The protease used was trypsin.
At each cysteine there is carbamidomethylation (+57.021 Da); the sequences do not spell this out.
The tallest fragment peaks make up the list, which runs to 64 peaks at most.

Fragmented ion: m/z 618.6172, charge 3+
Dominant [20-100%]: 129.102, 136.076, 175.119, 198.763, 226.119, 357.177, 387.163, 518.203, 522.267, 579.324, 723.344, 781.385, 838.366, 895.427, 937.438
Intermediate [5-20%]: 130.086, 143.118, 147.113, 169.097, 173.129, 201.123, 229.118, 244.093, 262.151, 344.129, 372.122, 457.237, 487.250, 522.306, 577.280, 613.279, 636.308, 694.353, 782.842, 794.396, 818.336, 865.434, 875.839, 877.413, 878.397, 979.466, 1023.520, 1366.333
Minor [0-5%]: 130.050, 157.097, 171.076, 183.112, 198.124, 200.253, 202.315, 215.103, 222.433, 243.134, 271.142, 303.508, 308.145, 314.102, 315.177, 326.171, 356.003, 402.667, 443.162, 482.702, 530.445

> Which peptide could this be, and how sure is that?
1. IDQMSNEVVDSNPYSR - 0.99

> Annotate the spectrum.
immonium Y at 136.08, y1 at 175.12, a2 at 201.12, b2 at 229.12, y2 at 262.15, b3 at 357.18, y4 at 522.27, y5 at 636.31, y6 at 723.34, b7 at 818.34, y7 at 838.37, y8 at 937.44

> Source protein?
Ubiquitin-like modifier-activating enzyme 5 (G4VPP3), residues 44 to 59.